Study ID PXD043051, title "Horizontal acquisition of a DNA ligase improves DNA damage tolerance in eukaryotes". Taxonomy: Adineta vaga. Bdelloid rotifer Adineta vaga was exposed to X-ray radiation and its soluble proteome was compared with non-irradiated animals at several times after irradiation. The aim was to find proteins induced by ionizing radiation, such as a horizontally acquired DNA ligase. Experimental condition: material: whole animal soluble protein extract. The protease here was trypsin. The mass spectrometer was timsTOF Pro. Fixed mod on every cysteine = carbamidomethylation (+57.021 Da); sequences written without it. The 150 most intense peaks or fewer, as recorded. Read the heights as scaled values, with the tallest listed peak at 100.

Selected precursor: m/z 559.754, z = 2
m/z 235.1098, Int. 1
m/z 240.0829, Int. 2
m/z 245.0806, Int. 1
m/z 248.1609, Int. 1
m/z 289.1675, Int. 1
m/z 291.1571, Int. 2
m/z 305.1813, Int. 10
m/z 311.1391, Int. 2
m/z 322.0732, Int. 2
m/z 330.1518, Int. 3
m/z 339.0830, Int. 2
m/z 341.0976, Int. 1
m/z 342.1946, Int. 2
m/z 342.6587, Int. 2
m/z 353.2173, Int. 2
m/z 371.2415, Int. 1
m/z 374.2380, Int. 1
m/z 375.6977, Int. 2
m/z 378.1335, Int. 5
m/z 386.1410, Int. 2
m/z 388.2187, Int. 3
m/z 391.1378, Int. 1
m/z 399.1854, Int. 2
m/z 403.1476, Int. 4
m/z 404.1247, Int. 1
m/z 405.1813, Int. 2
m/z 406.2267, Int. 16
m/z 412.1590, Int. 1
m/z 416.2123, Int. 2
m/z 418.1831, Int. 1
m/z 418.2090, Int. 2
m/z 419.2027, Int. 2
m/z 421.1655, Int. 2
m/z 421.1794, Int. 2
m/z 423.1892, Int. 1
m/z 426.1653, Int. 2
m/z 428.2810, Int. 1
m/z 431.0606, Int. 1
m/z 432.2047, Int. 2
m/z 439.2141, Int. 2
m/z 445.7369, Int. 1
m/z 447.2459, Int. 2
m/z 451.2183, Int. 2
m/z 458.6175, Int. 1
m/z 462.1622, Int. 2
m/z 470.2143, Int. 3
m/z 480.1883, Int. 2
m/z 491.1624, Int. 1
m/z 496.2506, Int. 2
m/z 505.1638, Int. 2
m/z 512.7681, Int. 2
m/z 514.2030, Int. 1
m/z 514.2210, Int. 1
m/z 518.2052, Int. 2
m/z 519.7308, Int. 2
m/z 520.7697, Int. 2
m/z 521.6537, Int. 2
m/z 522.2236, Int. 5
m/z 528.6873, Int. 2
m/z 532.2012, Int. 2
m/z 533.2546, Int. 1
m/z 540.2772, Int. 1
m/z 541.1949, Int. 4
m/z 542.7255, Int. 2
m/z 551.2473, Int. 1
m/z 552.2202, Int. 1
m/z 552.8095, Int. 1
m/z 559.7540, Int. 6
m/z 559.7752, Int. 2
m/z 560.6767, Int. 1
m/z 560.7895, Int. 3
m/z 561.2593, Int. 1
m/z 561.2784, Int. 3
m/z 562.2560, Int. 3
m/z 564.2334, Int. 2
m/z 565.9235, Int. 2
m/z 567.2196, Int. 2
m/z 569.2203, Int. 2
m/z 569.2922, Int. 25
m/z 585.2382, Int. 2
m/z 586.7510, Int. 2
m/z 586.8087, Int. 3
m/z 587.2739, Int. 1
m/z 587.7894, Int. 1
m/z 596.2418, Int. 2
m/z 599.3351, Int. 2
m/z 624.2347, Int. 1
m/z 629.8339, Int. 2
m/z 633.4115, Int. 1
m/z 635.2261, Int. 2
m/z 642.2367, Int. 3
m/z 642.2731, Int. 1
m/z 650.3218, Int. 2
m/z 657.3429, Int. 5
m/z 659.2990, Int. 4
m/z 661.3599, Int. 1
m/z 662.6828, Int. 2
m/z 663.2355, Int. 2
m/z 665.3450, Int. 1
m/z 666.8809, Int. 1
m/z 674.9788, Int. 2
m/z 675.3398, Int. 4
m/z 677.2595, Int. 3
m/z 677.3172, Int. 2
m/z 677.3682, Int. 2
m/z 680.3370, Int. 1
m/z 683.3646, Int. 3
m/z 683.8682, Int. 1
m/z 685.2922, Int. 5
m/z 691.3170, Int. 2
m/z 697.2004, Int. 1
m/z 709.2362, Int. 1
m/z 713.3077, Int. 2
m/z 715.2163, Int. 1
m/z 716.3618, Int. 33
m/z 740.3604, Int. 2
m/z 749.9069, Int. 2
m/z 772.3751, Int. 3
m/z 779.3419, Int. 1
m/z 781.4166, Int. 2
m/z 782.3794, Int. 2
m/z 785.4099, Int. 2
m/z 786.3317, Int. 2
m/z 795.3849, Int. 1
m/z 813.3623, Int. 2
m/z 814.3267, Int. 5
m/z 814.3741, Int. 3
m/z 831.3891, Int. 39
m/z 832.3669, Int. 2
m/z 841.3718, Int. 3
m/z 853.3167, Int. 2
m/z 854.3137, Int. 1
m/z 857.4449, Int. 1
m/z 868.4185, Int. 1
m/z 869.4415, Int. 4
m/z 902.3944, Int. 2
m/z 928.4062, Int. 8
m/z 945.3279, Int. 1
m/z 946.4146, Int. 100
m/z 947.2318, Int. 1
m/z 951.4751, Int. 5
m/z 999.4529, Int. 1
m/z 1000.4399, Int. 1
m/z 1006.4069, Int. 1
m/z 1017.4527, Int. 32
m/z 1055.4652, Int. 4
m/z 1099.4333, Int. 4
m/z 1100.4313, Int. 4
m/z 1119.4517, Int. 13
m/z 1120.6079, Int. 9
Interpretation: TADDFYTGTK
Chance of being right: 99%
Mods: none
Chemical formula: C49H71N11O19
Intensity explained: 51%
Backbone bonds with an ion: 8 of 9
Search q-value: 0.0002
Precursor neutral mass: 1117.493 Da
Matched peaks: y2 at 248.1609, y3 at 305.1813, internal FY at 311.1391, y4-H2O at 388.2187, b4 at 403.1476, y4 at 406.2267, internal YTGT at 423.1892, internal DFY at 426.1653, b5-H2O at 532.2012, internal DDFY at 541.1949, parent(2+) at 559.7540, y5 at 569.2922, y6 at 716.3618, a7 at 786.3317, b7 at 814.3267, y7 at 831.3891, y8-H2O at 928.4062, y8 at 946.4146, y9 at 1017.4527